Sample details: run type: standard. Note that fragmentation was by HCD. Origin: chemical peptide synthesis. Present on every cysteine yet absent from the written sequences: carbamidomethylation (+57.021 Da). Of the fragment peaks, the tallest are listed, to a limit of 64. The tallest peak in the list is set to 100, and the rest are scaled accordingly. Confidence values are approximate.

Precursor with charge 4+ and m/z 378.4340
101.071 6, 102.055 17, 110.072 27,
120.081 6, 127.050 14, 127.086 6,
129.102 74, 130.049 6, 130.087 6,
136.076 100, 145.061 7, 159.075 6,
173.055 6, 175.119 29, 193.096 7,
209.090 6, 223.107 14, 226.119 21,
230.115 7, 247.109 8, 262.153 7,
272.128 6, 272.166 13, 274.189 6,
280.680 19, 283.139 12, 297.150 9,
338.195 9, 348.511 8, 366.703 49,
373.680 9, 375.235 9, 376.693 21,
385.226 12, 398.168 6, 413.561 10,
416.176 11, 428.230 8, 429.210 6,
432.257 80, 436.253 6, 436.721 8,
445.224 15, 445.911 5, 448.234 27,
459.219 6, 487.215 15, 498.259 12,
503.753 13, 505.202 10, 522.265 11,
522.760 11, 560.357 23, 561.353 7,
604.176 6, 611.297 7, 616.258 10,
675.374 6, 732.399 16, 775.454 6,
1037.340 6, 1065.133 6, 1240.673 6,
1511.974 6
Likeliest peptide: GDKDAEYGDKGTVR - 0.99
Mods: none | Chemical formula: C62H99N19O25 | Monoisotopic mass: 1509.7059 Da | Precursor mass error: +0.6 ppm | Matched intensity: 53% | Cleavages seen: 11 of 13 | Residues the ladder does not order: G1-D2, K3-D4
Labelled peaks:
175.119 y1 +R
274.189 y2 +V
375.235 y3 +T
432.257 y4 +G
560.357 y5 +K
280.680 y5²⁺
675.374 y6 +D
338.195 y6²⁺
732.399 y7 +G
366.703 y7²⁺
448.234 y8²⁺ +Y
173.055 b2 +GD
416.176 b4 +KD
487.215 b5 +A
616.258 b6 +E
272.166 y5-NH3²⁺
503.753 y9-H2O²⁺
283.139 b3-H2O
398.168 b4-H2O
145.061 a2
459.219 a5
159.075 GT internal
102.055 imm E
136.076 imm Y